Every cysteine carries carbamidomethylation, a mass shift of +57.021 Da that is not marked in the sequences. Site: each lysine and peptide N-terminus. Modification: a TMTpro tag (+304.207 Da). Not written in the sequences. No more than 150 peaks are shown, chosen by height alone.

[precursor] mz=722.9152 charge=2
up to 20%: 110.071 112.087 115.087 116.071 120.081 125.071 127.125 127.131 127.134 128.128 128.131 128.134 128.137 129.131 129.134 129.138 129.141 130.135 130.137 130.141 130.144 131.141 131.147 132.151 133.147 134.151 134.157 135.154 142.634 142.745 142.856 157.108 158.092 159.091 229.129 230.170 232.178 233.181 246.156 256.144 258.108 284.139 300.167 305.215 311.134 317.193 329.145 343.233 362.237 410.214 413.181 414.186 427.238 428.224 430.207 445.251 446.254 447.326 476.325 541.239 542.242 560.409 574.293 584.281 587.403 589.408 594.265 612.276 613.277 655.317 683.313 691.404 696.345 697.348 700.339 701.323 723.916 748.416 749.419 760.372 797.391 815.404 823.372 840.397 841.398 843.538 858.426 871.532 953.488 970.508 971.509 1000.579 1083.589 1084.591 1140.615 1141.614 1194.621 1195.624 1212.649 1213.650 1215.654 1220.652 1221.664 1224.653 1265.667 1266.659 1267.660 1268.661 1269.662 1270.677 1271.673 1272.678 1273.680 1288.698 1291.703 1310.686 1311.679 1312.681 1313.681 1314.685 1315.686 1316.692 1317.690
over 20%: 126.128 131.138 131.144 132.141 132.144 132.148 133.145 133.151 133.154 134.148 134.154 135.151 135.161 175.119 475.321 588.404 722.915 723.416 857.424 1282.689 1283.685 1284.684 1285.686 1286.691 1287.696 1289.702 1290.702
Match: GLIPWEQAAR, probability 99%
PTMs: only the fixed ones
Calculated monoisotopic mass: 1443.8159 Da
Precursor mass error: -0.0 ppm
Share of listed intensity explained: 66%
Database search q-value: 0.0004
Protein match: Epiplakin (EPPK1, P58107)
Taxon: Homo sapiens
Order taken from the database: none
Fragment ions:
722.915 → precursor²⁺
134.148 → tag reporter
132.141 → tag reporter
857.424 → y(7)
133.145 → tag reporter
588.404 → b(3)
132.148 → tag reporter
133.151 → tag reporter
131.144 → tag reporter
134.154 → tag reporter
475.321 → b(2)
131.138 → tag reporter
126.128 → tag reporter
723.416 → precursor²⁺ 13C
175.119 → y(1)
132.144 → tag reporter
135.161 → tag reporter
133.154 → tag reporter
135.151 → tag reporter
445.251 → y(4)
132.151 → tag reporter
135.154 → tag reporter
133.147 → tag reporter
134.157 → tag reporter
134.151 → tag reporter
130.141 → tag reporter
840.397 → y(7)-NH3
130.135 → tag reporter
127.131 → tag reporter
128.128 → tag reporter
129.138 → tag reporter
128.134 → tag reporter
127.125 → tag reporter
127.134 → tag reporter
129.131 → tag reporter
858.426 → y(7) 13C
413.181 → int. PWE
129.141 → tag reporter
130.144 → tag reporter
131.147 → tag reporter
541.239 → int. PWEQ
130.137 → tag reporter
128.137 → tag reporter
362.237 → b(1)
128.131 → tag reporter
612.276 → int. PWEQA
970.508 → y(8)
129.134 → tag reporter
447.326 → a(2)
131.141 → tag reporter
560.409 → a(3)
158.092 → y(1)-NH3
589.408 → b(3) 13C
683.313 → int. PWEQAA
841.398 → y(7)-NH3 13C
1000.579 → b(6)
871.532 → b(5)
305.215 → whole tag
1083.589 → y(9)
317.193 → y(3)
428.224 → y(4)-NH3
229.129 → y(2)-NH3
574.293 → y(5)
246.156 → y(2)
971.509 → y(8) 13C
112.087 → immonium R-NH3
311.134 → int. EQA-H2O
300.167 → y(3)-NH3
476.325 → b(2) 13C
760.372 → y(6)
446.254 → y(4) 13C
159.091 → immonium W
542.242 → int. PWEQ 13C
613.277 → int. PWEQA 13C
1084.591 → y(9) 13C
843.538 → a(5)
414.186 → int. PWE 13C
427.238 → y(4)-H2O
953.488 → y(8)-NH3
329.145 → int. EQA
157.108 → y(1)-H2O
723.916 → precursor²⁺ 13C2

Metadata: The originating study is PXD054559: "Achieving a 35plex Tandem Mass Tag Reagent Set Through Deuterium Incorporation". Material from Homo sapiens was analysed. Sample conditions: material: cells. The sample was digested using trypsin. Fragment ions were generated by HCD.